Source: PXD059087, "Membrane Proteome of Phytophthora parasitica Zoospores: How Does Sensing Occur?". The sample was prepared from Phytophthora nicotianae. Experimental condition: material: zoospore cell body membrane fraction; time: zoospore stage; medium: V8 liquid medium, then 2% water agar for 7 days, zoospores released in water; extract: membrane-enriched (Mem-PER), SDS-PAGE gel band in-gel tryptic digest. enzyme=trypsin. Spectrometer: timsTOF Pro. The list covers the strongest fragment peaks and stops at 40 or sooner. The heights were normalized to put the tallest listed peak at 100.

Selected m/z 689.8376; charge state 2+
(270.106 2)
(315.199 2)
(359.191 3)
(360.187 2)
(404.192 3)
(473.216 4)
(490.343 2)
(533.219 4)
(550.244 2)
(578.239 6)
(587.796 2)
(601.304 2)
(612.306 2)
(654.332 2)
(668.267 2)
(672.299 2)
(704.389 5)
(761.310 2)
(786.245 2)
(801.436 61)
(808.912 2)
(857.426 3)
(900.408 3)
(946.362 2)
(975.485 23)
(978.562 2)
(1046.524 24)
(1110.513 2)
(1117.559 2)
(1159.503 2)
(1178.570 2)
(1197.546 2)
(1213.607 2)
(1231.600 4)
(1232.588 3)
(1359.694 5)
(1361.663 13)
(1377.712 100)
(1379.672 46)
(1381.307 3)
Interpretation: FGGAAC(pam)PSLEEVK
Assignment confidence: strong
Could also be: none
Mods: propionamide on C6 | Formula: C60H95N15O20S | Share of listed intensity explained: 38%
Identified fragments:
  404.192 b5
  550.244 a6
  578.239 b6
  587.796 y11++
  704.389 y6
  801.436 y7
  975.485 y8
  1046.524 y9
  1117.559 y10
  1213.607 y12-H2O
  1231.600 y12